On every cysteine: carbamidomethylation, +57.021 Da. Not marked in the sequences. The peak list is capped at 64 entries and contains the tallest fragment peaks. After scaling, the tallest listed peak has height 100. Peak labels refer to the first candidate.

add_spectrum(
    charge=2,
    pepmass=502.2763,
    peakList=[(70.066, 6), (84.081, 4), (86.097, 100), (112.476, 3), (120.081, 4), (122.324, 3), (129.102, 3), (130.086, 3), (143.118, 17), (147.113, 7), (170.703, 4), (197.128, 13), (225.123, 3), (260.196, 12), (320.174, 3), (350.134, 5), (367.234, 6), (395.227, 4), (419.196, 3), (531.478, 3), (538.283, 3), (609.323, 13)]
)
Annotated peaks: y1 at 147.113, y2 at 260.196, y4 at 538.283, y5 at 609.323, b2 at 225.123, b4 at 395.227, y1-H2O at 129.102, y1-NH3 at 130.086, a2 at 197.128, a4 at 367.234, AYD internal at 350.134, Imm-K-NH3 at 84.081, Imm-L/I at 86.097
Putative peptide: (pyro)-QLGLAYDLK (prob. 99%)
Molecular formula: C47H74N10O14
Precursor error: -0.5 ppm
Bond coverage: 5 of 8
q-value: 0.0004
Protein match: Acyl-CoA desaturase (SMACR_01733, A0A8S9A0Z2)
Position in protein: 307-315
Protein's organism: Sordaria macrospora

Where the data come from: The analysed material came from Sordaria macrospora. Conditions of this sample: material: mycelium, biotin affinity-enriched proteins; medium: Biomalt maize medium. Protein digestion was performed with trypsin. Acquisition was done on Q Exactive HF. Fragment peaks have been charge-reduced to 1+ wherever their charge could be determined.